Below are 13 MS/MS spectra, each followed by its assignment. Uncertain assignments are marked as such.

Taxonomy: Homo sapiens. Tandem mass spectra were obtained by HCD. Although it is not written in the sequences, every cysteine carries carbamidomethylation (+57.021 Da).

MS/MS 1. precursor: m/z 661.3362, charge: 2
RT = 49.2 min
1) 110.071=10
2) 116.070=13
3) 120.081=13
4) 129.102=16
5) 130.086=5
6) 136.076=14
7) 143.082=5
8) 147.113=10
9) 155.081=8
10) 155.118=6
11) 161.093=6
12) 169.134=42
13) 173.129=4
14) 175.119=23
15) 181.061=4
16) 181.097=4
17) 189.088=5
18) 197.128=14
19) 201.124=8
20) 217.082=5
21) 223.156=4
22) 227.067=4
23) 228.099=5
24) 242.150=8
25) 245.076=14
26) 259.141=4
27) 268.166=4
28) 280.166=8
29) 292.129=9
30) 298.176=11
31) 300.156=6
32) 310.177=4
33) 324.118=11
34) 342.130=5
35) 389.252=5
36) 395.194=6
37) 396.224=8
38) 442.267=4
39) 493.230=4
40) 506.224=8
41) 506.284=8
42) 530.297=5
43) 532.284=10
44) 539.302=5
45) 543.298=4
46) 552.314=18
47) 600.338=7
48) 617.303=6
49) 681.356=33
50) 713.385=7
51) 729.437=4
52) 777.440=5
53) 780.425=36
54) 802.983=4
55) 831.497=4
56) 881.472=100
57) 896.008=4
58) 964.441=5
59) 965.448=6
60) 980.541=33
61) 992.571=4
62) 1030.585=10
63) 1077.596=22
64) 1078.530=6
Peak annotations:
m/z 881.472: y7
m/z 169.134: int PV-CO
m/z 780.425: y6
m/z 681.356: y5
m/z 980.541: y8
m/z 175.119: y1
m/z 1077.596: y9
m/z 552.314: y4
m/z 197.128: int PV
m/z 136.076: imm(Y)
m/z 245.076: b2
m/z 298.176: int PVT
m/z 324.118: b3-H2O
m/z 201.124: int VT
m/z 280.166: int PVT-H2O
m/z 539.302: y9^2
m/z 217.082: a2
m/z 342.130: b3
m/z 530.297: y9-H2O^2
m/z 389.252: y3
m/z 173.129: int VT-CO
m/z 227.067: b2-H2O
m/z 259.141: y2-NH3
m/z 493.230: int TVEY
Candidates:
1. EDPVTVEYITR | 99%

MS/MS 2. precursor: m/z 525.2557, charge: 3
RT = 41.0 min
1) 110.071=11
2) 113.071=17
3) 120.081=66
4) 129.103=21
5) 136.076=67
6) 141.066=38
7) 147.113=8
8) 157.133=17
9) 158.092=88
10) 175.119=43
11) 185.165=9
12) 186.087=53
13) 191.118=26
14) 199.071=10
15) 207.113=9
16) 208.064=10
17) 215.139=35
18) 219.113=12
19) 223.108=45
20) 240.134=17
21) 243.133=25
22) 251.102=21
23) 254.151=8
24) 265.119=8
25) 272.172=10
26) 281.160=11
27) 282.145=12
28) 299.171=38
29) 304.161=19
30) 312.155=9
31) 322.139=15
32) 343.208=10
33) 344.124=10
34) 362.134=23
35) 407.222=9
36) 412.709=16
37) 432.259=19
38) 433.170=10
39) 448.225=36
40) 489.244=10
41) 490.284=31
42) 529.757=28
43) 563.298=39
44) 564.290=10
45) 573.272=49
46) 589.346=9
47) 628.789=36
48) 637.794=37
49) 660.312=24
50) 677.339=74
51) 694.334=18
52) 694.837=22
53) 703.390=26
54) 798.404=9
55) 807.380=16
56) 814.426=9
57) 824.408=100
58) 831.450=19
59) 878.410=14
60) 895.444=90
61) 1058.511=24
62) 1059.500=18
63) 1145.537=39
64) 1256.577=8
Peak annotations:
m/z 158.092: a2
m/z 136.076: imm(Y)
m/z 120.081: imm(F)
m/z 186.087: b2
m/z 299.171: b3
m/z 660.312: b6-H2O
m/z 694.837: y12^2
m/z 1059.500: y9
m/z 322.139: int SYA
m/z 878.410: b8-H2O
m/z 282.145: b3-NH3
m/z 281.160: b3-H2O
Candidates:
1. NALESYAFN(deam)MKSVV | 60%

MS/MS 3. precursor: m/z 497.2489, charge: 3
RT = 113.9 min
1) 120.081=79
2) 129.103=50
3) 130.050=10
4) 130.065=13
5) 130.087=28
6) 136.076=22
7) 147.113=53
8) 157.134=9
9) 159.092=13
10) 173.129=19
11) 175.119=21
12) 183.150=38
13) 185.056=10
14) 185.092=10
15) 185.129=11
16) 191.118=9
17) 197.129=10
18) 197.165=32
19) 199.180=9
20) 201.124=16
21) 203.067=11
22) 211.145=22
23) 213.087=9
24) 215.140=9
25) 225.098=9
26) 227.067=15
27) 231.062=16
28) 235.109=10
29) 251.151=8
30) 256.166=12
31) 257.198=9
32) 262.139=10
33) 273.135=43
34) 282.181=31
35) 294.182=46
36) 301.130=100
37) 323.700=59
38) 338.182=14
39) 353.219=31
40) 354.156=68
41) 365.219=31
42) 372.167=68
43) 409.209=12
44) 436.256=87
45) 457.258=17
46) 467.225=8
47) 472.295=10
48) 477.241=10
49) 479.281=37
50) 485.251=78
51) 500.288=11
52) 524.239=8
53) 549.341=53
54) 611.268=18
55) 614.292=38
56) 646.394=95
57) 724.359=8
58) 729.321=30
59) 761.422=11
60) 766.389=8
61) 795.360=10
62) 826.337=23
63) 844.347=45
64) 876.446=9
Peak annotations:
m/z 301.130: b2
m/z 646.394: y6
m/z 436.256: y4
m/z 120.081: imm(F)
m/z 485.251: b4
m/z 372.167: b3
m/z 354.156: b3-H2O
m/z 323.700: y6^2
m/z 549.341: y5
m/z 147.113: y1
m/z 129.103: y1-H2O
m/z 294.182: y2
m/z 844.347: b7
m/z 273.135: a2
m/z 614.292: b5
m/z 183.150: int PL-CO
m/z 282.181: int PLA
m/z 365.219: y3
m/z 353.219: int PLAA
m/z 729.321: b6
m/z 130.087: y1-NH3
m/z 826.337: b7-H2O
m/z 136.076: imm(Y)
m/z 211.145: int PL
m/z 457.258: a4
m/z 231.062: int DD
m/z 256.166: int LAA
m/z 500.288: int PLAAF
m/z 185.129: int AL
m/z 203.067: int DD-CO
m/z 761.422: y7
m/z 235.109: int YA
m/z 185.092: int DP-CO
m/z 213.087: int DP
m/z 876.446: y8
m/z 157.134: int AL-CO
Candidates:
1. HYALEDDPLAAFK | 99%

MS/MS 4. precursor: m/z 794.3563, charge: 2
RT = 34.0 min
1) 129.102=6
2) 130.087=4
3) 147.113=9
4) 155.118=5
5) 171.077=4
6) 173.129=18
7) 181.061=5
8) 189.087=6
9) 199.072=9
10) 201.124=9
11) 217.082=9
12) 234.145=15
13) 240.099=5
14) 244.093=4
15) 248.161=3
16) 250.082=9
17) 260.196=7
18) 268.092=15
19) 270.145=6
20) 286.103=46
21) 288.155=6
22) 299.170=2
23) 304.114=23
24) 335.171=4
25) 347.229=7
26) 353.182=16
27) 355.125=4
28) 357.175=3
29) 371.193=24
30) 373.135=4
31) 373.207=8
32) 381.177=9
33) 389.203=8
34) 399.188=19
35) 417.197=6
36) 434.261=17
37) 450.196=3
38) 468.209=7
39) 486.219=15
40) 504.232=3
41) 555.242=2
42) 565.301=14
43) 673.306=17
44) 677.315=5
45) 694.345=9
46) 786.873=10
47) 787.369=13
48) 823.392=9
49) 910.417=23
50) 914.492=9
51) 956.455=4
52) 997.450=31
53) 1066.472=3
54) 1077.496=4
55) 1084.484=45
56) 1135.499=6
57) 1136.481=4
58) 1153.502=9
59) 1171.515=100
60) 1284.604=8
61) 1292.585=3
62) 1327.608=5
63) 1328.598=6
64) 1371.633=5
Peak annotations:
m/z 1171.515: y11
m/z 286.103: b3-H2O
m/z 1084.484: y10
m/z 997.450: y9
m/z 304.114: b3
m/z 910.417: y8
m/z 399.188: b4-H2O
m/z 173.129: int SI-CO
m/z 434.261: y4
m/z 486.219: b5-H2O
m/z 234.145: y2
m/z 565.301: y5
m/z 199.072: b2-H2O
m/z 823.392: y7
m/z 201.124: int SI
m/z 147.113: y1
m/z 217.082: b2
m/z 1153.502: y11-H2O
m/z 694.345: y6
m/z 1284.604: y12
m/z 389.203: a4
m/z 347.229: y3
m/z 270.145: int SSI-H2O
m/z 129.102: y1-H2O
m/z 189.087: a2
m/z 288.155: int SSI
m/z 417.197: b4
m/z 677.315: y6-NH3
m/z 1371.633: y13
m/z 130.087: y1-NH3
m/z 1066.472: y10-H2O
m/z 504.232: b5
Candidates:
1. ESSISSSSEEMSLSK | 99%

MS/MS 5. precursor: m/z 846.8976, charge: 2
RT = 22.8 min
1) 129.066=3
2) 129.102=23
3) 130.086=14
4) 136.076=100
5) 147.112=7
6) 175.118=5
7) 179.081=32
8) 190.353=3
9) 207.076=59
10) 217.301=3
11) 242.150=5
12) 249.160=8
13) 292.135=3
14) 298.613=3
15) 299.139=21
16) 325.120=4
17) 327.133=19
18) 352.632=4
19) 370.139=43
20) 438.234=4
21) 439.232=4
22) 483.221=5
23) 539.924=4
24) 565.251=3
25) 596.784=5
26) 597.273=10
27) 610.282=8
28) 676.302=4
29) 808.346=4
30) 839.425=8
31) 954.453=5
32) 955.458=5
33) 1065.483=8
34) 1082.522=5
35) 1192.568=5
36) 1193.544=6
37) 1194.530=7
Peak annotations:
m/z 136.076: imm(Y)
m/z 207.076: b1
m/z 370.139: b2
m/z 179.081: a1
m/z 129.102: y1-H2O
m/z 130.086: y1-NH3
m/z 597.273: y10-NH3^2
m/z 610.282: y5
m/z 839.425: y7
m/z 147.112: y1
m/z 1193.544: y10-NH3
m/z 955.458: y8 M+1
m/z 954.453: y8
m/z 242.150: int IQ
m/z 596.784: y10-H2O^2
m/z 483.221: b3
m/z 1192.568: y10-H2O
m/z 438.234: y3
Candidates:
1. (carb)-YYIQQDTKGDYQK | 99%

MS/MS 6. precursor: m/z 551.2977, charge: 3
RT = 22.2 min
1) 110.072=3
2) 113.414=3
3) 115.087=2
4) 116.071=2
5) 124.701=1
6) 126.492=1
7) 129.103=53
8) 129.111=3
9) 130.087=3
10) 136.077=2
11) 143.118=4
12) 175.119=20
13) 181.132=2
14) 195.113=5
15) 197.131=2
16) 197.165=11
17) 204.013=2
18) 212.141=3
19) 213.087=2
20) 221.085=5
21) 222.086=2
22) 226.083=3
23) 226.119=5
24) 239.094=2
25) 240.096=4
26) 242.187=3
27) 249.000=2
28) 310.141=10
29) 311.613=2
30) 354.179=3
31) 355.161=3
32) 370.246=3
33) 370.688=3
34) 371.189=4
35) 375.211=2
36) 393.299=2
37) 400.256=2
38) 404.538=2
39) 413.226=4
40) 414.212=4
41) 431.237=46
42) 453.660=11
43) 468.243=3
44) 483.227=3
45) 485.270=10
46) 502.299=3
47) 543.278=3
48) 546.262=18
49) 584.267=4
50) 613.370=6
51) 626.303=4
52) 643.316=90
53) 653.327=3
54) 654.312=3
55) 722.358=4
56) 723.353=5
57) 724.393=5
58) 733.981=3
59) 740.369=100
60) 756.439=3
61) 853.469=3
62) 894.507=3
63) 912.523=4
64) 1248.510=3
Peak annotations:
m/z 740.369: y6
m/z 643.316: y5
m/z 431.237: y3
m/z 175.119: y1
m/z 546.262: y4
m/z 310.141: int PPD
m/z 485.270: b4
m/z 613.370: b5
m/z 724.393: b6-H2O
m/z 195.113: int PP
m/z 413.226: y3-H2O
m/z 722.358: y6-H2O
m/z 912.523: b8
m/z 414.212: y3-NH3
m/z 894.507: b8-H2O
m/z 370.688: y6^2
m/z 242.187: b2
m/z 370.246: b3
m/z 468.243: b4-NH3
m/z 213.087: int PD
Candidates:
1. KIQDKEGIPPDQQR | 99%

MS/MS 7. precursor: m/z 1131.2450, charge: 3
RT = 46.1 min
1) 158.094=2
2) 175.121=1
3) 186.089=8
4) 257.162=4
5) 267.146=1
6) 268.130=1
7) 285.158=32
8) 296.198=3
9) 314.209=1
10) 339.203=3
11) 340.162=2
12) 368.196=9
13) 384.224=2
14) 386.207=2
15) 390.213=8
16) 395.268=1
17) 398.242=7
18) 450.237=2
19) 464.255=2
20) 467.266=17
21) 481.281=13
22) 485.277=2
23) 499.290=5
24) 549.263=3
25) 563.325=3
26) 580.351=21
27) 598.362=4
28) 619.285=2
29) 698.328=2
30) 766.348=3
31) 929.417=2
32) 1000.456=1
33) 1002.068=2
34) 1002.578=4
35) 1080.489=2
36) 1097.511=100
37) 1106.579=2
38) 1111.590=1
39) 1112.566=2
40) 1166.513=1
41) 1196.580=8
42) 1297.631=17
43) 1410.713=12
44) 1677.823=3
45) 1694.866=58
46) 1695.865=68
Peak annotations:
m/z 1097.511: y9
m/z 1297.631: y11
m/z 1410.713: y12
m/z 390.213: y3
m/z 1196.580: y10
m/z 296.198: int VIT-H2O
m/z 766.348: y6
m/z 549.263: y9^2
m/z 158.094: y1-NH3
m/z 929.417: y7
m/z 1080.489: y9-NH3
m/z 619.285: y5
m/z 175.121: y1
m/z 1000.456: y8
m/z 314.209: int VIT
Candidates:
1. KMKETAEAYLGQPVKHAVITVPAYFNDSQR | 90%

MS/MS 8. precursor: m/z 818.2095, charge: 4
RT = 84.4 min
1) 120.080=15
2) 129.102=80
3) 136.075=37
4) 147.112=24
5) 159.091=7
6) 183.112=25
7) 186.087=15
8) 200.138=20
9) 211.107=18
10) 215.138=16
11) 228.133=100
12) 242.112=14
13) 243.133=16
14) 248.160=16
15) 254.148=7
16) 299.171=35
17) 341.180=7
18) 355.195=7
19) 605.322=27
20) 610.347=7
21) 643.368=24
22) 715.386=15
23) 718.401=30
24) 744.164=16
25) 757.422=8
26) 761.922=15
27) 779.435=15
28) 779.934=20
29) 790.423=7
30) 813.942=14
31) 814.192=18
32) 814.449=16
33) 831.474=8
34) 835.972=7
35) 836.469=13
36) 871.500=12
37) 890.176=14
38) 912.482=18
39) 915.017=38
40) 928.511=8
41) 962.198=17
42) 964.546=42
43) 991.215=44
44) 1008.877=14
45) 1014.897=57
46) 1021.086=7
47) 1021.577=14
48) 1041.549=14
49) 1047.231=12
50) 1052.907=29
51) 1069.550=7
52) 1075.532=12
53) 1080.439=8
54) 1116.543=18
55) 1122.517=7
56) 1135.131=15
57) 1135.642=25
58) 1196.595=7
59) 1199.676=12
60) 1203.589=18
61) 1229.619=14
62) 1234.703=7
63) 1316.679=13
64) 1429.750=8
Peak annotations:
m/z 228.133: b2
m/z 1014.897: y28^3
m/z 991.215: y27^3
m/z 964.546: y17^2
m/z 915.017: y16^2
m/z 136.075: imm(Y)
m/z 299.171: b3
m/z 1052.907: y29^3
m/z 1135.642: y20^2 M+1
m/z 643.368: y17^3
m/z 200.138: a2
m/z 779.934: y13^2 M+1
m/z 912.482: y8
m/z 1116.543: b11
m/z 814.192: prec-NH3^4 M+1
m/z 211.107: b2-NH3
m/z 1203.589: y10
m/z 962.198: y26^3
m/z 215.138: int LT
m/z 814.449: prec-NH3^4 M+2
m/z 715.386: y12^2
m/z 1135.131: y20^2
m/z 186.087: int NA
m/z 779.435: y13^2
m/z 813.942: prec-NH3^4
m/z 1229.619: b12
m/z 890.176: y24^3
m/z 1316.679: y11
m/z 836.469: y14^2 M+1
m/z 1075.532: y9
m/z 871.500: y15^2
m/z 928.511: y25^3
m/z 757.422: y7-H2O
m/z 1429.750: y12
m/z 610.347: y16^3
m/z 835.972: y14^2
m/z 1234.703: y22^2
m/z 1021.086: y18^2
Candidates:
1. INASTDSLAKDLIVSALKLIQYHLTQQTKG | 99%

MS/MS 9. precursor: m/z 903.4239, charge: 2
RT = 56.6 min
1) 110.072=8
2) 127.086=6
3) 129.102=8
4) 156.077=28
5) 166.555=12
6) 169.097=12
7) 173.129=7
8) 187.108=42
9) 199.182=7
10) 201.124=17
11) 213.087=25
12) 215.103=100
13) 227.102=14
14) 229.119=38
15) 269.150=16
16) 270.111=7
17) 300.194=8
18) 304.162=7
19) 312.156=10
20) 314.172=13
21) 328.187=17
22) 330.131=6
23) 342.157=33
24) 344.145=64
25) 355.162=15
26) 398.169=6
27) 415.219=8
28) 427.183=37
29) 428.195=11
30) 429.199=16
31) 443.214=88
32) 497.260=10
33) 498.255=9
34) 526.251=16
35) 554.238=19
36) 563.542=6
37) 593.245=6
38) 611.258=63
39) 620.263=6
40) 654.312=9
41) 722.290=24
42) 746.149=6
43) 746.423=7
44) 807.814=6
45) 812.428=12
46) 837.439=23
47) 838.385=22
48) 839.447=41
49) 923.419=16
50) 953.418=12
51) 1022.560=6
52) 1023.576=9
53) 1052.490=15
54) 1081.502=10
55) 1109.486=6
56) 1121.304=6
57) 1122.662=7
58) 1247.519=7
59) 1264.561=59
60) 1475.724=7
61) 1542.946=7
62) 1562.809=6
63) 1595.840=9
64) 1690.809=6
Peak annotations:
m/z 215.103: b2
m/z 443.214: b4
m/z 344.145: int DID
m/z 611.258: y5
m/z 1264.561: y11
m/z 187.108: a2
m/z 229.119: int DI
m/z 427.183: int DVPD
m/z 342.157: y2
m/z 156.077: y1
m/z 213.087: int PD
m/z 722.290: y6-NH3
m/z 838.385: y7
m/z 554.238: y4
m/z 328.187: b3
m/z 201.124: int DI-CO
m/z 429.199: int DVN(deam)V
m/z 526.251: int PDVN(deam)V
m/z 1052.490: y9
m/z 314.172: int VN(deam)V
m/z 953.418: y8
m/z 312.156: int DVP
m/z 654.312: int PDVN(deam)VQ
m/z 415.219: a4
m/z 110.072: imm(H)
m/z 300.194: a3
m/z 270.111: int GPD
m/z 398.169: int QGPD
m/z 593.245: y5-H2O
m/z 330.131: int DVN(deam)
Candidates:
1. VDIDVPDVN(deam)VQGPDWH | 98%

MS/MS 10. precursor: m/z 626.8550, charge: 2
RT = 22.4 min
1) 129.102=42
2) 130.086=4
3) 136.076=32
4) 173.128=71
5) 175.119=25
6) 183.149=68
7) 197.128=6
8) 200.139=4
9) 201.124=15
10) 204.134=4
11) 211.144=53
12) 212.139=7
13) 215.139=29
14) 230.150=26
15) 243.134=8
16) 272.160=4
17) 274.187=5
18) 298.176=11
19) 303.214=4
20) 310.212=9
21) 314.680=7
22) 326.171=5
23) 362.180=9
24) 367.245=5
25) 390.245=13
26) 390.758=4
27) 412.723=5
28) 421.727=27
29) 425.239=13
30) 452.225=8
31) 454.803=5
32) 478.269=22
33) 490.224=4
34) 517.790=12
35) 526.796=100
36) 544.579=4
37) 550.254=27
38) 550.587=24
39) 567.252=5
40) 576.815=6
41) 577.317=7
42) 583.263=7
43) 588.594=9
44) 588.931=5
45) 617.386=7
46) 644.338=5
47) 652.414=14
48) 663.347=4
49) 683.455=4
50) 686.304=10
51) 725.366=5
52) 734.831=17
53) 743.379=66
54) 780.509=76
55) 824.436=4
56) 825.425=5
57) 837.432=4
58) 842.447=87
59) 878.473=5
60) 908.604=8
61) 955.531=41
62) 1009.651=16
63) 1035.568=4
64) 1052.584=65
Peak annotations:
m/z 526.796: y9^2
m/z 842.447: y7
m/z 173.128: a2
m/z 183.149: int LP-CO
m/z 743.379: y6
m/z 1052.584: y9
m/z 211.144: int LP
m/z 955.531: y8
m/z 421.727: y7^2
m/z 175.119: y1
m/z 478.269: y8^2
m/z 201.124: b2
m/z 390.245: y3
m/z 425.239: int PLVD
m/z 517.790: y9-H2O^2
m/z 298.176: b3
m/z 310.212: int PLV
m/z 314.680: y5^2
m/z 725.366: y6-H2O
m/z 825.425: y7-NH3
m/z 412.723: y7-H2O^2
m/z 663.347: int PLVDTH
m/z 303.214: y2
m/z 824.436: y7-H2O
Candidates:
1. SLPLVDTHSKR | 99%

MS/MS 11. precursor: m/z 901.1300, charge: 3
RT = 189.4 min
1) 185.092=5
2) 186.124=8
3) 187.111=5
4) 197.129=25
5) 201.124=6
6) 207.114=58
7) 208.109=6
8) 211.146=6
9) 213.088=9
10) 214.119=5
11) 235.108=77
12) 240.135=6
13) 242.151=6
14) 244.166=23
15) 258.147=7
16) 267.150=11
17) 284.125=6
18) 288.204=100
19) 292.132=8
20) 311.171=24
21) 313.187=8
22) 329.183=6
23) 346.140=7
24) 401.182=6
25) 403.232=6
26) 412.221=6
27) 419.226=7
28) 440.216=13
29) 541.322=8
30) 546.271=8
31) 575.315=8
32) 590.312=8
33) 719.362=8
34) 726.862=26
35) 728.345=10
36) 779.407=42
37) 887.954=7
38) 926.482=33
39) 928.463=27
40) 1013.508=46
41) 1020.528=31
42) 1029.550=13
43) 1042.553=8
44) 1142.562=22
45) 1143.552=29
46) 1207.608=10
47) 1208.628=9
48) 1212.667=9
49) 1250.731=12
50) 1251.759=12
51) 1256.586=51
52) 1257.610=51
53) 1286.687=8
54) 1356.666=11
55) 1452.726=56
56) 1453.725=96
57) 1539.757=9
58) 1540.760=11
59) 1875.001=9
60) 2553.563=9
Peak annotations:
m/z 288.204: y2
m/z 1453.725: y13 M+1
m/z 1452.726: y13
m/z 1256.586: y11
m/z 1013.508: y9
m/z 779.407: y7
m/z 926.482: y8
m/z 726.862: y13^2
m/z 311.171: int PVN
m/z 1142.562: y10
m/z 440.216: int PVNE
m/z 1207.608: b22^2
m/z 575.315: y5
m/z 292.132: int SFG
m/z 403.232: y3
Candidates:
1. (ac)-GTPMFVVKAYLPVNESFGFTADLR | 90%

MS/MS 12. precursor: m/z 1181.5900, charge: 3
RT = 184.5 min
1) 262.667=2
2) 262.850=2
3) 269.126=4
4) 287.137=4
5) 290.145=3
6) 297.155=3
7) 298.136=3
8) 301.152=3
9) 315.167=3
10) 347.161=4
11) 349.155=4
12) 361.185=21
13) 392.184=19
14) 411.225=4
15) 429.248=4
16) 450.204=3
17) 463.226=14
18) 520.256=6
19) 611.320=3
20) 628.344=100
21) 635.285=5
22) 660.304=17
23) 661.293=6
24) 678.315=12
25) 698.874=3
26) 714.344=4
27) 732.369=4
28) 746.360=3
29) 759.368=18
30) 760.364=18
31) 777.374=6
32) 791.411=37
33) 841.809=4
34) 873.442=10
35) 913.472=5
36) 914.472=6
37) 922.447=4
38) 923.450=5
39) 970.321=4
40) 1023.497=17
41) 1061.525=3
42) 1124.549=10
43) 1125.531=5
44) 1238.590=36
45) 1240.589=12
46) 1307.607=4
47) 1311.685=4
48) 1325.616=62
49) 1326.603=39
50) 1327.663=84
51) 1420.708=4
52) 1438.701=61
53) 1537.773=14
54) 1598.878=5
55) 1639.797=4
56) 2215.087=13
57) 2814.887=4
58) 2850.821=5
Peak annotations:
m/z 628.344: y6
m/z 1325.616: y13
m/z 1438.701: y14
m/z 791.411: y7
m/z 1238.590: y12
m/z 361.185: y3
m/z 392.184: int DLY
m/z 1023.497: y9
m/z 1537.773: y15
m/z 1124.549: y10
m/z 923.450: y8 M+1
m/z 349.155: int YAN
m/z 922.447: y8
m/z 1307.607: y13-H2O
m/z 1420.708: y14-H2O
m/z 290.145: y2
m/z 611.320: y6-NH3
m/z 315.167: int LSGG
Candidates:
1. (ac)-IMKCDIDIRKDLYANNVLSGGTTMYPGIADR | 90%

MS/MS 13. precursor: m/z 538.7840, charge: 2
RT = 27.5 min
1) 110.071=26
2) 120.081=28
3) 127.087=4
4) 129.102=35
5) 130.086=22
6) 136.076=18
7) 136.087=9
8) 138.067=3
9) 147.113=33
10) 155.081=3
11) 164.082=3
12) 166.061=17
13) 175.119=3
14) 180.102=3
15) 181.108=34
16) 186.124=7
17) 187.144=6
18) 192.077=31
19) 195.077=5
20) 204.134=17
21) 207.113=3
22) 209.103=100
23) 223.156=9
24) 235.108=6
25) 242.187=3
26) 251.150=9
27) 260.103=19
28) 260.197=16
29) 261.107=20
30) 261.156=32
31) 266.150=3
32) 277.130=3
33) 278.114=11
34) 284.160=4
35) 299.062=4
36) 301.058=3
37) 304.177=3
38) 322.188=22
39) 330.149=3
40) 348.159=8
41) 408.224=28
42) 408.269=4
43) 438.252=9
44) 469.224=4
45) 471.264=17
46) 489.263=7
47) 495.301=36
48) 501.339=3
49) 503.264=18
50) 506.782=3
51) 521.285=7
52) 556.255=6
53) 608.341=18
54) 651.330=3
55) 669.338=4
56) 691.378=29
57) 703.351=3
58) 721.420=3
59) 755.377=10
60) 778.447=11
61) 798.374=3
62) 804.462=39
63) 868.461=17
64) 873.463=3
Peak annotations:
m/z 209.103: b2
m/z 804.462: y8-CH4SO
m/z 129.102: y1-H2O
m/z 181.108: a2
m/z 147.113: y1
m/z 261.156: y3
m/z 691.378: y7-CH4SO
m/z 120.081: imm(F)
m/z 408.224: y4
m/z 110.071: imm(H)
m/z 322.188: b3
m/z 130.086: y1-NH3
m/z 503.264: y9^2
m/z 608.341: y6
m/z 868.461: y8
m/z 204.134: y2
m/z 471.264: y9-CH4SO^2
m/z 755.377: y7
m/z 223.156: int HL-CO
m/z 251.150: int HL
m/z 348.159: int LM(ox)S
m/z 186.124: y2-H2O
m/z 556.255: b5
m/z 469.224: b4
m/z 669.338: b6
m/z 506.782: prec-CH4SO^2
m/z 330.149: int LM(ox)S-H2O
m/z 651.330: b6-H2O
m/z 304.177: b3-H2O
Candidates:
1. AHLM(ox)SLFGGK | 99%